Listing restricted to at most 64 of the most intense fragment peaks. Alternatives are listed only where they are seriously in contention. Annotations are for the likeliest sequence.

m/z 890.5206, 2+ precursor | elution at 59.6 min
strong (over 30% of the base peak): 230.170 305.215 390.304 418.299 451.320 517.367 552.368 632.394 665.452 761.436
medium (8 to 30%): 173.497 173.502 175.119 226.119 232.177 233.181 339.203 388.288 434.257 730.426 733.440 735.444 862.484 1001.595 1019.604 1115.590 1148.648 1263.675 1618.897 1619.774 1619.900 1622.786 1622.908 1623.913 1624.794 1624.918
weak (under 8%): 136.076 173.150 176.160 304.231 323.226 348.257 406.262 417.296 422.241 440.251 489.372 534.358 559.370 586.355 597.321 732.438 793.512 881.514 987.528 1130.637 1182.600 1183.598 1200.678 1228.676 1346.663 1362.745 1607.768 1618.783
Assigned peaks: b1 (418.299) | b3 (632.394) | y1 (451.320) | y2 (552.368) | intact tag (305.215) | b4 (761.436) | a1 (390.304) | b2 (517.367) | y3 (665.452) | b7 (1115.590) | internal PQ (226.119) | a4 (733.440) | y7 (1148.648) | y8 (1263.675) | y6-H2O (1001.595) | internal PQL (339.203) | y6 (1019.604) | y9 (1362.745) | b8 (1228.676) | p-H2O^2+ (881.514) | y7-H2O (1130.637) | y4 (793.512) | b6 (987.528) | y2-H2O (534.358) | a2 (489.372) | internal PQLT (440.251) | a8 (1200.678)
What it could be:
1. (tmtpro)-LVDEEPQLTK(tmtpro) | 98%
PTMs: a TMTpro tag on the N-terminus and a TMTpro tag on K10
Molecular formula: C67[13C]14H136N14[15N]4O25
Precursor error: -0.5 ppm
Matched intensity: 64%
Backbone bonds with an ion: 8 of 9
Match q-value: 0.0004
Observed mass: 1779.027 Da

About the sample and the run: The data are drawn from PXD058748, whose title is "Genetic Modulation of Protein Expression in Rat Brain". Taxonomy: Rattus norvegicus. Conditions of this sample: material: whole brain. Proteolytic enzyme: trypsin. Instrument: Orbitrap Fusion, HCD.